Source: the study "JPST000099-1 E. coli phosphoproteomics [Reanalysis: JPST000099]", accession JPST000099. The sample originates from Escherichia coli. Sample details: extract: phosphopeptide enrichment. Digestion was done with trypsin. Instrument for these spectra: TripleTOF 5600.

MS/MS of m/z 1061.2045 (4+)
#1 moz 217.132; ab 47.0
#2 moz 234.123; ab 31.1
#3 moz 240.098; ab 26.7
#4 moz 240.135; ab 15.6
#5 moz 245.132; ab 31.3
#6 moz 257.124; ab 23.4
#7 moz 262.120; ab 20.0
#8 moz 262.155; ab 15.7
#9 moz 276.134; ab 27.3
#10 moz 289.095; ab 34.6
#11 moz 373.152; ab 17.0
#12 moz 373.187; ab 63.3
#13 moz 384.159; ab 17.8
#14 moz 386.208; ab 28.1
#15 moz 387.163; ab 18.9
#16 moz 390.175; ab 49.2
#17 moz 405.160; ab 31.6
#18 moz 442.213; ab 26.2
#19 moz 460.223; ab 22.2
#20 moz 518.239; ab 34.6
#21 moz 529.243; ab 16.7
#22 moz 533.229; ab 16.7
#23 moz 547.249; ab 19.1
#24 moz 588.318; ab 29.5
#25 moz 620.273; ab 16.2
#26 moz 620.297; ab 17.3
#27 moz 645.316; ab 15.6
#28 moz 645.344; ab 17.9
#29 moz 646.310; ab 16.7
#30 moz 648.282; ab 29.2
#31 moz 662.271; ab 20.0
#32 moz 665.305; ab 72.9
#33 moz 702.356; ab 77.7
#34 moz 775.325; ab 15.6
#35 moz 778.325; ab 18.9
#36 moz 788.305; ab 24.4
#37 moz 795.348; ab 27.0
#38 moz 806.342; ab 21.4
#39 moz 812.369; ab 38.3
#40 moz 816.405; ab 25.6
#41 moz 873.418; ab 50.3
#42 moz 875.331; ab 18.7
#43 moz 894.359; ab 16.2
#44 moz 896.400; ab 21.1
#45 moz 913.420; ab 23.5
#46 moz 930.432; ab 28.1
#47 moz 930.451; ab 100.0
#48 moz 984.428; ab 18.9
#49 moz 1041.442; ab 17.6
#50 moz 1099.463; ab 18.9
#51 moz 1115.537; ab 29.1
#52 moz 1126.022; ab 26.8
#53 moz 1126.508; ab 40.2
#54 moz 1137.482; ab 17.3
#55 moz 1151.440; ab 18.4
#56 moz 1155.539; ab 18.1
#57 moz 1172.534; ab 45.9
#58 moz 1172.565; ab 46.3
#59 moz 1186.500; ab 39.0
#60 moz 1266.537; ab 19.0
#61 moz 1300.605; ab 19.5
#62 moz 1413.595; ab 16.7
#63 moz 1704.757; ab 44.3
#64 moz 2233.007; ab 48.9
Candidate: NFQQFFGDDSPFC[+57.0215]QEGSPFQSSPFC[+57.0215]QGGQGGNGGGQQQK
Estimated confidence: near certain
Runners-up: nothing close
Elemental formula: C181H253N53O63S2; Calculated monoisotopic mass: 4240.7664 Da; Explained intensity: 63%; Backbone bonds with an ion: 20 of 38; Protein: Periplasmic serine endoprotease DegP (degP, P0C0V1); Position in protein: 71-109; Species: Escherichia coli; Observed mass: 4240.789 Da
Interpreted peaks:
234.123  a2
245.132  internal-PF
257.124  internal-QQ
262.120  b2
276.134  internal-FQ
373.152  b3-NH3
373.187  internal-PFQ
386.208  y3-NH3
390.175  b3
405.160  internal-PFC[+57.0215]
460.223  internal-SPFQ
518.239  b4
588.318  y5
645.344  y6
648.282  b5-NH3
665.305  b5
702.356  y7
795.348  b6-NH3
812.369  b6
816.405  y8
873.418  y9
896.400  y18²⁺
913.420  y10-NH3
930.432  y10
984.428  b8
1099.463  b9
1115.537  y12
1126.022  y22²⁺
1155.539  y13-NH3
1172.534  y13
1186.500  b10
1266.537  b11-NH3
1300.605  y14
1413.595  b12-NH3
1704.757  y17
2233.007  y22-H2O